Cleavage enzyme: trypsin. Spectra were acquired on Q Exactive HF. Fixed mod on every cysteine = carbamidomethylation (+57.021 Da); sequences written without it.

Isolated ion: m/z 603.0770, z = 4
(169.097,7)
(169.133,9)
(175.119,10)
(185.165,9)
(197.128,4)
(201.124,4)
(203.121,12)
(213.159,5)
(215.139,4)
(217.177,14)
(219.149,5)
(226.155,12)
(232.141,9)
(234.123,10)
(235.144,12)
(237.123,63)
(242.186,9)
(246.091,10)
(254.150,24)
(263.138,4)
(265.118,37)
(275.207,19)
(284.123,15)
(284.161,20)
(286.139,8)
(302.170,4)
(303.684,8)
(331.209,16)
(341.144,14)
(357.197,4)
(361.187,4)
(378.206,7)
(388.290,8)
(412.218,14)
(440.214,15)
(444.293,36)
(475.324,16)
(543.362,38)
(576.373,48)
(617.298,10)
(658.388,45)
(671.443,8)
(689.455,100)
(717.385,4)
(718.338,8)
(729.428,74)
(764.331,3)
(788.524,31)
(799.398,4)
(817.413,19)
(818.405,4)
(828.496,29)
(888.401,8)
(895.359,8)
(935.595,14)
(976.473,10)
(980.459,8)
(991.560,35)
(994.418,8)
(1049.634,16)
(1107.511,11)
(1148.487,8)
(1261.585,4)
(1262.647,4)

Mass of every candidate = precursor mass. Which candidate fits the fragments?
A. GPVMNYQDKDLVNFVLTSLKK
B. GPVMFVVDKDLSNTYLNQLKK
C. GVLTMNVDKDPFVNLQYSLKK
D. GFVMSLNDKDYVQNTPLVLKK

GPVMNYQDKDLVNFVLTSLKK, labeled A.

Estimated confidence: almost certain
Peak annotations:
ion	m/z
a3	226.155
b3	254.150
y2	275.207
internal LTS-H2O	284.161
internal LTS	302.170
internal VNF	361.187
y3	388.290
y4	475.324
y5	576.373
y6-H2O	671.443
y6	689.455
y7	788.524
y8	935.595
y9	1049.634
b11	1261.585
Likely interfering peptide: TYLPADGVYVADVIVGR (3+), giving y1 175.119, y2 232.141, b2 265.118, y3 331.209, y4 444.293, y5 543.362, y6 658.388, b7 718.338, y7 729.428, b8 817.413, y8 828.496, y9 991.560